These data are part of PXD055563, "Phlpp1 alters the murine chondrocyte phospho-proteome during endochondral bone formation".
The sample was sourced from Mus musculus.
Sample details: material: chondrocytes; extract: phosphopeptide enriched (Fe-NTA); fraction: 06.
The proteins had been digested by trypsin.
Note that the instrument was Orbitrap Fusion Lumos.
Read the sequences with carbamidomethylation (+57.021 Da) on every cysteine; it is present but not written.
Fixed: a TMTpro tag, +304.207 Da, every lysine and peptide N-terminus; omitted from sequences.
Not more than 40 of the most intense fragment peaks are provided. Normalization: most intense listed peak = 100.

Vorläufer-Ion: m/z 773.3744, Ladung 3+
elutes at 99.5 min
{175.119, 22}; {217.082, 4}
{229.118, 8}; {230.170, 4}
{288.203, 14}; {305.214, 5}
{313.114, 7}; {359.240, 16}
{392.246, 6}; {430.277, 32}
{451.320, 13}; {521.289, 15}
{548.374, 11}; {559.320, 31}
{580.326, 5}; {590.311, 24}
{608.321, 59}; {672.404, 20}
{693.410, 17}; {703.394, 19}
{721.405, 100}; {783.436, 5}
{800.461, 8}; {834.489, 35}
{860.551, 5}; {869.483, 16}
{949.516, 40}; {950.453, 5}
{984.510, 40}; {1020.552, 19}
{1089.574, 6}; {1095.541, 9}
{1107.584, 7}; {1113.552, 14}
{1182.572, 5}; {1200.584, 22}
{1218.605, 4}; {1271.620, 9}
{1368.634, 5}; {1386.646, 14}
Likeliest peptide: SESLIDASEDS(ph)QLEAAIR
Reliability: 0.99
Could also be: none
Formula: C87[13C]7H158N23[15N]2O40P
Precursor error: +0.1 ppm
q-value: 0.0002
Observed mass: 2317.101 Da
Residues the ladder does not order: E9-S11
Interpreted peaks: y1 = 175.119, int ES = 217.082, int ID = 229.118, y2 = 288.203, tag ion = 305.214, y3 = 359.240, b1 = 392.246, y4 = 430.277, b2 = 521.289, y5 = 559.320, a3 = 580.326, b3-H2O = 590.311, b3 = 608.321, y6 = 672.404, a4 = 693.410, b4-H2O = 703.394, b4 = 721.405, y7-NH3 = 783.436, y7 = 800.461, b5 = 834.489, y8-H3PO4 = 869.483, b6 = 949.516, y9-H3PO4 = 984.510, b7 = 1020.552, b8-H2O = 1089.574, b8 = 1107.584, y10-H3PO4 = 1113.552, y11-H3PO4 = 1200.584, y12-H3PO4 = 1271.620, y13-H3PO4 = 1386.646